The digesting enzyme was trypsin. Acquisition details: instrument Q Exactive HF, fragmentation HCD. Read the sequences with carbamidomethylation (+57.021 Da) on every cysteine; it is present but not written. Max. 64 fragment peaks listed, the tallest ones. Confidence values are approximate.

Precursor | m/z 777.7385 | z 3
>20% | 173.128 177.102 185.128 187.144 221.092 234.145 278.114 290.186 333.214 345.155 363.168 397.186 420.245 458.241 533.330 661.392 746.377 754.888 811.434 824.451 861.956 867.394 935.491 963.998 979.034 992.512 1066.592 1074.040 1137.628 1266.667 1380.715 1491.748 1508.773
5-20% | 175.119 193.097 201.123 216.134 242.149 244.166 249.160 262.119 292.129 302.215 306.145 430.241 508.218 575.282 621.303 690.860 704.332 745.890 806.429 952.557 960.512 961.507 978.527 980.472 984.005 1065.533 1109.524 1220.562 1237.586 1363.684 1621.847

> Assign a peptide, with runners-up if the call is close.
ALYGGFTIQNEANKYQLSVSK - almost certain

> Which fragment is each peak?
234.145 (y2); 333.214 (y3); 420.245 (y4); 533.330 (y5); 661.392 (y6); 824.451 (y7); 952.557 (y8); 1066.592 (y9); 1137.628 (y10); 1266.667 (y11); 1380.715 (y12); 690.860 (y12^2); 1508.773 (y13); 754.888 (y13^2); 1621.847 (y14); 811.434 (y14^2); 861.956 (y15^2); 935.491 (y16^2); 963.998 (y17^2); 992.512 (y18^2); 1074.040 (y19^2); 185.128 (b2); 1065.533 (b10); 216.134 (y2-18); 1363.684 (y12-17); 1491.748 (y13-17); 745.890 (y13-18^2); 746.377 (y13-17^2); 984.005 (y18-17^2); 173.128 (int(LS-28)); 193.097 (int(YG-28)); 201.123 (int(LS)); 221.092 (int(YG)); 242.149 (int(IQ)); 262.119 (int(GGF)); 278.114 (int(YGG)); 292.129 (int(YQ)); 306.145 (int(GFT)); 363.168 (int(GGFT))

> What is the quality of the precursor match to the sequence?
Calculation gives m/z 777.7375, hence an error of +1.3 ppm.

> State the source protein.
Fibrinogen beta chain (FGB, A0A452RFN2, Ursus americanus), residues 135 to 155; it is shared, with other genes numbering 1.

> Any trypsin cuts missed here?
1, C-terminal to K14.